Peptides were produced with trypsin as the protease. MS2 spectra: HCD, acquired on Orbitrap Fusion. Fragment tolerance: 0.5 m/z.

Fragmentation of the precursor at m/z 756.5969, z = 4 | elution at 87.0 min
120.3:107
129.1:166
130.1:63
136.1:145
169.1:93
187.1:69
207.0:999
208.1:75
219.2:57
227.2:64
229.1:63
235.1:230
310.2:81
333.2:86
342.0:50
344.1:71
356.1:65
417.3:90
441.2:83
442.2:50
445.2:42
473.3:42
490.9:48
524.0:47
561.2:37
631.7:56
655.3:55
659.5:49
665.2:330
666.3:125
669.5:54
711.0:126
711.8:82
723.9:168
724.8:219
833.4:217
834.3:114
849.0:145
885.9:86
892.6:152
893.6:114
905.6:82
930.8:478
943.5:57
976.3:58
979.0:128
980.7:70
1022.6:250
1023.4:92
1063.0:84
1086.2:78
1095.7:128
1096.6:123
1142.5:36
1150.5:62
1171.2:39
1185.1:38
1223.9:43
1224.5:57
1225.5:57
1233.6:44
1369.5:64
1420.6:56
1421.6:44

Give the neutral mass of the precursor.
3022.358 Da, i.e. (m/z − 1.00728) × 4.

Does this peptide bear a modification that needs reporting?
No modifications to list.

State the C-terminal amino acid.
K (lysine).

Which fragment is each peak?
- 310.2: y2
- 665.2: y5
- 333.2: y5 2+
- 833.4: y7
- 417.3: y7 2+
- 490.9: y8 2+
- 1224.5: y10
- 1420.6: y12
- 711.0: y12 2+
- 1150.5: y19 2+
- 930.8: y23 3+
- 235.1: b2
- 1022.6: b17 2+
- 905.6: b23 3+
- 129.1: y1-H2O
- 445.2: b4-H2O
- 724.8: b12-H2O 2+
- 207.0: a2
- 136.1: imm(Y)
- 666.3: y5 iso1
- 834.3: y7 iso1
- 1421.6: y12 iso1

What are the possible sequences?
SFLDDFESKYSFHPVEDFPAPEEYK
Estimated confidence: high

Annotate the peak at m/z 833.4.
You are looking at y7 at m/z 833.4, which corresponds to the last 7 residues (PAPEEYK), charge 1+.